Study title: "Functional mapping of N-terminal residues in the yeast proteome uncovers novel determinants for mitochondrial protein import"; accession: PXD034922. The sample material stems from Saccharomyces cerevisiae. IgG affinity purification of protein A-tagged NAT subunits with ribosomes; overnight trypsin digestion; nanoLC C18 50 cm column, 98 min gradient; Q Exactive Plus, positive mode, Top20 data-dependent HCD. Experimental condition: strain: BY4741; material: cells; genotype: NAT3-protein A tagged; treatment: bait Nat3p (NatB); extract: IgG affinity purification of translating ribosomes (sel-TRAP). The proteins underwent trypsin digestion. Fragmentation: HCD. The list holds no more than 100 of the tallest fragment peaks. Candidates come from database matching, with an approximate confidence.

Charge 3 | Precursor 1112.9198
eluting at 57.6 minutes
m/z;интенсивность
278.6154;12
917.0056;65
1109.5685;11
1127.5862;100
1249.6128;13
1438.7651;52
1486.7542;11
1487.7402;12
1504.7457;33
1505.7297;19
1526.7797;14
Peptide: YVKPMTSVANASPASPPLSPTIPETDVLQTPK
Certainty: toss-up, 60%
Not ruled out: anything else - toss-up, 40%
What each peak is:
1127.5862 → y10
1438.7651 → y13
917.0056 → y17++
1249.6128 → b12
1504.7457 → b15
1109.5685 → y10-H2O
1487.7402 → b29-H2O++